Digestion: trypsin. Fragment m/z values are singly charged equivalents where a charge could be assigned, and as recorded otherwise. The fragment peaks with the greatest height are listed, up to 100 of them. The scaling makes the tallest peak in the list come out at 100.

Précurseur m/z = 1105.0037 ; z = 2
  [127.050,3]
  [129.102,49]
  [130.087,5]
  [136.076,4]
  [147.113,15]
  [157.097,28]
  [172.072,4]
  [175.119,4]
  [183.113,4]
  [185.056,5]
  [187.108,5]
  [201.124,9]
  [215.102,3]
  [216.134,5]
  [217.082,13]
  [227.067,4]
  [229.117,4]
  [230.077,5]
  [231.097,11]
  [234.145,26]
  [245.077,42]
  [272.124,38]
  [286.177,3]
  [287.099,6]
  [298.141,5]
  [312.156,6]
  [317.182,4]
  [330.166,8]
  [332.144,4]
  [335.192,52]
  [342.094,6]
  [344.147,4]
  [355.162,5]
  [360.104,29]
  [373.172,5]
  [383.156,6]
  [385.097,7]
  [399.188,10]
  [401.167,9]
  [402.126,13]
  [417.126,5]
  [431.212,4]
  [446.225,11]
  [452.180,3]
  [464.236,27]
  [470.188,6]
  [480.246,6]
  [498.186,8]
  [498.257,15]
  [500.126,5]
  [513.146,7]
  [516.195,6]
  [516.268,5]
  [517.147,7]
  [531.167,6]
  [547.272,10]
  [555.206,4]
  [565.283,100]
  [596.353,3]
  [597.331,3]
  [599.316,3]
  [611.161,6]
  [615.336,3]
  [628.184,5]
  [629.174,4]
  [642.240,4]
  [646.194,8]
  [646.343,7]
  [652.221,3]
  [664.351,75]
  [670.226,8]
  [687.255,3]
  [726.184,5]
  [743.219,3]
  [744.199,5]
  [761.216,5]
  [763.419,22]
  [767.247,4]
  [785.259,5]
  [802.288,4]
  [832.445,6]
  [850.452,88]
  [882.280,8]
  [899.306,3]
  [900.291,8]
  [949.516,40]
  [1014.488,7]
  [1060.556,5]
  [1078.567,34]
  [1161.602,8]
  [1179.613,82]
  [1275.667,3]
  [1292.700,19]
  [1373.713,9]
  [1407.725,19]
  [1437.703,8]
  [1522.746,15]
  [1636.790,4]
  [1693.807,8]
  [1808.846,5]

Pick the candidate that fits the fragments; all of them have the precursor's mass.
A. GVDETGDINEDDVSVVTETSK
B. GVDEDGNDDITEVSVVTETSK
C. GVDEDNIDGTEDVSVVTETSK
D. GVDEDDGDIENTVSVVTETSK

Answer: B, GVDEDGNDDITEVSVVTETSK. Matched b and y ions per candidate: 13 for A, 23 for B, 15 for C and 15 for D.

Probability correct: 0.99
Ions assigned: a2 = 129.102; y1-NH3 = 130.087; y1 = 147.113; b2 = 157.097; int. GN = 172.072; int. VT-H2O = 183.113; int. VS = 187.108; int. VT = 201.124; int. VD = 215.102; y2-H2O = 216.134; int. DE-CO = 217.082; int. DE-H2O = 227.067; int. DI = 229.117; int. ND = 230.077; int. TE = 231.097; y2 = 234.145; int. DE = 245.077; b3 = 272.124; int. VSV = 286.177; int. DGN = 287.099; int. DIT-H2O = 312.156; y3-H2O = 317.182; int. DIT = 330.166; int. TET = 332.144; y3 = 335.192; int. DED-H2O = 342.094; int. VDE = 344.147; int. DED = 360.104; a4 = 373.172; b4-H2O = 383.156; b4 = 401.167; int. DGND = 402.126; int. DEDG = 417.126; int. VTET = 431.212; y4-H2O = 446.225; y4 = 464.236; b5-H2O = 498.186; b5 = 516.195; y5-H2O = 547.272; b6-H2O = 555.206; y5 = 565.283; y6-H2O = 646.343; y6 = 664.351; b7-NH3 = 670.226; b7 = 687.255; y7 = 763.419; b8-NH3 = 785.259; b8 = 802.288; y8-H2O = 832.445; y8 = 850.452; b9-H2O = 899.306; b9-NH3 = 900.291; y9 = 949.516; y10-H2O = 1060.556; y10 = 1078.567; y11-H2O = 1161.602; y11 = 1179.613; y12-NH3 = 1275.667; y12 = 1292.700; y13 = 1407.725; y14 = 1522.746; y15 = 1636.790; y16 = 1693.807; y17 = 1808.846